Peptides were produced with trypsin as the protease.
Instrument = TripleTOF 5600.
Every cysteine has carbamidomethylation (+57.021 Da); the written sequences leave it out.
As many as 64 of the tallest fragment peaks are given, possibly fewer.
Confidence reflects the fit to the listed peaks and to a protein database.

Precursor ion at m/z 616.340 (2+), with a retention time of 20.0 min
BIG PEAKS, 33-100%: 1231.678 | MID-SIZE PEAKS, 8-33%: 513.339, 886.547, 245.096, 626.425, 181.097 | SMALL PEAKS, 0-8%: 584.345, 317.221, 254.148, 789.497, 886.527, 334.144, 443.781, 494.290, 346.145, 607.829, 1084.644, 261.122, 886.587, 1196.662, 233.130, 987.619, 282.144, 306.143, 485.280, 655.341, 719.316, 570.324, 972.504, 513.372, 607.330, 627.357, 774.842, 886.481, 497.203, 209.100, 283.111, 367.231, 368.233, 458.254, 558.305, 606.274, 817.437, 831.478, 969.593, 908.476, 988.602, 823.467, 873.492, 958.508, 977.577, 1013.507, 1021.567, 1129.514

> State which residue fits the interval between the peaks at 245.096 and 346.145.
The residue mass of threonine (T) is 101.048, which matches the gap of 101.049.

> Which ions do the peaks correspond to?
{"y3": 317.221, "y5": 513.339, "y6": 626.425, "y7": 789.497, "y8": 886.547, "y8++": 443.781, "y9++": 494.290, "y10": 1084.644, "b2": 245.096, "b3": 346.145, "b5": 606.274, "b9": 972.504, "y9-H2O": 969.593, "b2-CH4SO": 181.097, "b3-CH4SO": 282.144, "precursor-CH4SO++": 584.345, "precursor-H2O++": 607.330, "precursor-NH3++": 607.829, "precursor": 1231.678, "internal PYLPVG": 627.357}

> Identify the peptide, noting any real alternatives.
M[+15.9949]PTPYLPVGLK (prob. 0.99)

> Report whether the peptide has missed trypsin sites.
None were missed.